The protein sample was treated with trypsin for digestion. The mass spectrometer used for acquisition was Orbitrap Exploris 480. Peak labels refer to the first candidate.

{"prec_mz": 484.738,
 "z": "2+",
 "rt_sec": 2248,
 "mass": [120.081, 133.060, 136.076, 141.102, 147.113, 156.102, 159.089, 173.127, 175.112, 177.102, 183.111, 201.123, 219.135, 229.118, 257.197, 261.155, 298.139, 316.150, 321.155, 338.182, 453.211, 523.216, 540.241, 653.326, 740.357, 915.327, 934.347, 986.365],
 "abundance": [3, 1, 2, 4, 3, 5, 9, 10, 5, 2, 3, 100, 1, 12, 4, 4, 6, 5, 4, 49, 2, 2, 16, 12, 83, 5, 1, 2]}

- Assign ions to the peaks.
  338.182 is y2, 453.211 is y3, 540.241 is y4, 653.326 is y5, 740.357 is y6, 229.118 is b2, 316.150 is b3, 321.155 is y2-NH3, 523.216 is y4-NH3, 298.139 is b3-H2O, 201.123 is a2, 136.076 is Imm-Y

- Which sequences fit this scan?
  DISLSDYR
Confidence: very strong

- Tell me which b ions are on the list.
  b2 and b3.

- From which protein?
  thioredoxin-dependent peroxiredoxin (EOD39_6541, A0A444U9U0, Acipenser ruthenus), residues 28 to 35; it is shared, with other genes numbering 1.